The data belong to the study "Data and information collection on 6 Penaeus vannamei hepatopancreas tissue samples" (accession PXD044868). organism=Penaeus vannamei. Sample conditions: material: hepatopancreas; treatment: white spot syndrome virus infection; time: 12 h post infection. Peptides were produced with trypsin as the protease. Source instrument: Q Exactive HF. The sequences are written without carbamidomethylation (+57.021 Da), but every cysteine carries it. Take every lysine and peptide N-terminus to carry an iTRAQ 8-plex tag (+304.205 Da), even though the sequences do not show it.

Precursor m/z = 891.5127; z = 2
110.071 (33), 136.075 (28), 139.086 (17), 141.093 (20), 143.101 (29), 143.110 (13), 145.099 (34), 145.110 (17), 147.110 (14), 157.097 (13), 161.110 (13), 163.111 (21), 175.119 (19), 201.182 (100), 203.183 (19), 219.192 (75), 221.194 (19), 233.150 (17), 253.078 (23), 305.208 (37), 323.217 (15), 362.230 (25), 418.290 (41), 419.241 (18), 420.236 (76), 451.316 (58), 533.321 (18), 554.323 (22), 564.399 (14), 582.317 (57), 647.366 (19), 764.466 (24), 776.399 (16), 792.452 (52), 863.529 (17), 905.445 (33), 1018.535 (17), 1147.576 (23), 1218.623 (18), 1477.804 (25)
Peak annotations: 451.316 -> y1, 564.399 -> y2, 420.236 -> b1, 533.321 -> b2, 647.366 -> b3, 776.399 -> b4, 905.445 -> b5, 1018.535 -> b6, 1147.576 -> b7, 1218.623 -> b8
ID: DLNEELEALK [firm, 99%]
Modified residues: only the fixed ones
Chemical formula: C64[13C]14H132N18[15N]2O26
Protein match: Putative myosin heavy chain, non-muscle-like (C7M84_023302, A0A3R7MQU7)
Position in protein: 672-681
Organism: Penaeus vannamei